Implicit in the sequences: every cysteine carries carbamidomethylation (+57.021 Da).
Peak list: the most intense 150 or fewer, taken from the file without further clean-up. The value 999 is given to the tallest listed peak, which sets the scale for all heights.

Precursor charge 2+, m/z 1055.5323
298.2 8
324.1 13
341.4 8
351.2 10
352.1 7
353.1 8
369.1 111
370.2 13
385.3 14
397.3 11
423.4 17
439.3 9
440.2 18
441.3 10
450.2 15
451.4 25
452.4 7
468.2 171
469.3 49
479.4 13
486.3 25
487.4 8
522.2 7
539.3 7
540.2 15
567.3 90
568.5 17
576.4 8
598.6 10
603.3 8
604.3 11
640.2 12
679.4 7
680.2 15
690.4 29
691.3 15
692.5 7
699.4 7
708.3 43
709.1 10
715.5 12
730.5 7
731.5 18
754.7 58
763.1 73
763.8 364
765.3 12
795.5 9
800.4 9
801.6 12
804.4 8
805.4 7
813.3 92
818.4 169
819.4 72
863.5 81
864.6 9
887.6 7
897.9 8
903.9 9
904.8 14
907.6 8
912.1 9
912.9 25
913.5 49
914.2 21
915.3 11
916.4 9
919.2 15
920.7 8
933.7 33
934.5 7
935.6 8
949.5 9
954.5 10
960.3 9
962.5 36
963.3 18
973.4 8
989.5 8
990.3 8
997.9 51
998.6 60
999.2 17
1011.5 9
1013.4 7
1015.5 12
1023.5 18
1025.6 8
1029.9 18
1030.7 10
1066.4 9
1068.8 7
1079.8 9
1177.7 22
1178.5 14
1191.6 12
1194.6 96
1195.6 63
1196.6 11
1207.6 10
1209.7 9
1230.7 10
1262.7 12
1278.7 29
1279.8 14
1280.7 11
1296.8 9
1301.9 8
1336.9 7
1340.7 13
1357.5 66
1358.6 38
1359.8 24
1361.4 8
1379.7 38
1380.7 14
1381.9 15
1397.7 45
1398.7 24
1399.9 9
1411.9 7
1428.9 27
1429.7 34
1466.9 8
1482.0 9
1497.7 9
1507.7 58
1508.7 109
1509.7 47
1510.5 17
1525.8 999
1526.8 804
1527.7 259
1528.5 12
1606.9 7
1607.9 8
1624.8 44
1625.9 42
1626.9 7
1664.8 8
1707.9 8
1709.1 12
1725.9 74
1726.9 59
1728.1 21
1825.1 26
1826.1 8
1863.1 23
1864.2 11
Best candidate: DAVVTVPAYFNDSQRQATK
P(correct): 0.99
Mods: none
Molecular formula: C92H144N26O31
Mass error: +0.5 ppm
Explained intensity: 63%
Measured neutral mass: 2109.050 Da
Order not shown by the fragments: D1-A2, P7-A8, F10-N11, Q14-K19
Assignments:
mz,ion
468.2,b5-H2O+
469.3,b5-H2O+ isotope
486.3,b5+
487.4,b5+ isotope
567.3,b6-H2O+
763.8,y13++
813.3,y14++
818.4,y7+
819.4,y7+ isotope
863.5,y15++
962.5,y17++
1177.7,b11+
1194.6,y10+
1195.6,y10+ isotope
1357.5,y11+
1358.6,y11+ isotope
1379.7,b13+
1380.7,b13+ isotope
1508.7,y13-NH3+
1509.7,y13-NH3+ isotope
1525.8,y13+
1526.8,y13+ isotope
1624.8,y14+
1625.9,y14+ isotope
1725.9,y15+
1726.9,y15+ isotope
1825.1,y16+
1826.1,y16+ isotope

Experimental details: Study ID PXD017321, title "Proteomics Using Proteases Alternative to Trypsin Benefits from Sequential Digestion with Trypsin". The biological source of the sample is Schizosaccharomyces pombe OY26. Spectra were acquired by CID fragmentation; the instrument was LTQ Orbitrap Elite. The fragment scans are low resolution (about ±0.5 m/z).